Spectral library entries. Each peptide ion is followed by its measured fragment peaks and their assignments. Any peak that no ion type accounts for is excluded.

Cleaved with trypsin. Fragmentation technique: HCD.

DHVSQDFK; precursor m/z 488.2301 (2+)
84.080 6 imm(K-NH3)
101.107 2 imm(K)
110.071 8 imm(H)
120.080 11 imm(F)
129.102 24 y1-H2O
130.085 9 y1-NH3
147.112 28 y1
216.098 2 internal SQ
225.098 18 a2
235.082 11 b2-H2O
237.133 2 internal HV
244.094 2 internal QD
253.093 100 b2
294.181 60 y2
331.125 7 internal SQD
334.150 6 b3-H2O
352.161 35 b3
409.209 6 y3
430.192 7 internal VSQD
430.716 17 y7++
439.195 4 b4
479.226 10 precursor-H2O++
567.253 6 b5
606.283 3 y5-H2O
624.299 36 y5
664.266 5 b6-H2O
682.281 27 b6
723.369 45 y6
829.351 2 b7
ID confidence: confident

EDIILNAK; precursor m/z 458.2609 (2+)
86.095 75 imm(L/I)
102.054 13 a1
129.101 25 y1-H2O
147.112 26 y1
201.124 19 y2-NH3
217.081 30 a2
218.151 21 y2
227.064 33 b2-H2O
245.077 35 b2
341.219 29 internal ILN
445.280 33 y4
558.362 100 y5
671.445 45 y6
ID confidence: confident

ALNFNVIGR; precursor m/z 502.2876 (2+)
86.096 42 imm(L/I)
87.055 7 imm(N)
120.080 18 imm(F)
157.133 74 a2
175.118 20 y1
185.128 36 b2
232.140 29 y2
299.170 15 b3
345.224 28 y3
444.294 19 y4
558.336 56 y5
705.403 47 y6
802.426 15 y7-NH3
819.447 100 y7
ID confidence: confident

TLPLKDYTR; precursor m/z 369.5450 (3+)
84.080 10 imm(K-NH3)
86.096 34 imm(L/I)
136.076 6 imm(Y)
175.119 21 y1
183.149 39 internal LP-CO
187.144 100 a2
211.144 9 internal LP
215.139 8 b2
242.187 3 internal LK
276.164 5 y2
298.168 4 y7+++
333.166 4 y5-NH3++
341.679 6 y5++
398.222 3 y6++
416.236 3 b7++
439.230 22 y3
446.748 10 y7++
554.256 26 y4
665.326 4 y5-NH3
682.350 47 y5
778.413 3 y6-NH3
795.433 26 y6
ID confidence: confident